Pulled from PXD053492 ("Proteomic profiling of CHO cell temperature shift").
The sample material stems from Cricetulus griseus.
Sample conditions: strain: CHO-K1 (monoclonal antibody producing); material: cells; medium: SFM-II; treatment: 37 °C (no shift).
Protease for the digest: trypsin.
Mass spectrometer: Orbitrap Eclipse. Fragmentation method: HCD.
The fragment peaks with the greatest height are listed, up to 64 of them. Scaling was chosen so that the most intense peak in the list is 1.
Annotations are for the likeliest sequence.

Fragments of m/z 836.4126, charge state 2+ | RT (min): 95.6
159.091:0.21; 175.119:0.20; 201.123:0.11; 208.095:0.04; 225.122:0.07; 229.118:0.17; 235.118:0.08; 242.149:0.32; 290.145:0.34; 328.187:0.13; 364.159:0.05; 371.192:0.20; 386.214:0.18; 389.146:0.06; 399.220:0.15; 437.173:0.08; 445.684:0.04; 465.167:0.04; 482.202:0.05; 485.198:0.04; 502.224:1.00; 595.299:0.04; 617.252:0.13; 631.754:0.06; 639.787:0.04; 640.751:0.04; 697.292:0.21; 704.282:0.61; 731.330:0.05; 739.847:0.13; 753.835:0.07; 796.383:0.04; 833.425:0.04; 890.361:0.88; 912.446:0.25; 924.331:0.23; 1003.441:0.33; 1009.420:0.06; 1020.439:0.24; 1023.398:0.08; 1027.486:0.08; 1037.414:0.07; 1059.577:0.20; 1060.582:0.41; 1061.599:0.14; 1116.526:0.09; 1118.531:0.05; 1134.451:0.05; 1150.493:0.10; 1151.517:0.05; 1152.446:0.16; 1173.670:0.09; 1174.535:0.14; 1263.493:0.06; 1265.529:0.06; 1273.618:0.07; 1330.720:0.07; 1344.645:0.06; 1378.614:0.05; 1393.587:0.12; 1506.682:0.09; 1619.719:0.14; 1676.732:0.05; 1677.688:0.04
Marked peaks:
175.119 y1+
386.214 y3+
912.446 y8+
1027.486 y9+
1174.535 y10+
1273.618 y11+
1344.645 y12+
229.118 b2+
328.187 b3+
399.220 b4+
201.123 a2+
Putative peptide: VEVAVFDPNSLDPNR
Certainty: 0.90
PTMs: none; Chemical formula: C73H114N20O25; Calculated monoisotopic mass: 1670.8264 Da; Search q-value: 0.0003; Protein: Endoplasmic reticulum-Golgi intermediate compartment protein (Ergic3, G3HAQ9); Position in protein: 127-141; Species: Cricetulus griseus; Stretches of unproven order: V1-E2, P8-D12, P13-N14
Further peaks fit a co-eluting peptide: LQEVPHEGPMC[Carbamidomethyl]DLLWSDPDDR/3 at m/z 837.04, with b2+ 242.149, y2+ 290.145, b3+ 371.192, y4+ 502.224, y5+ 617.252, y6+ 704.282, y7+ 890.361, y8+ 1003.441, y9+ 1116.526, b10+ 1118.531, b12+ 1393.587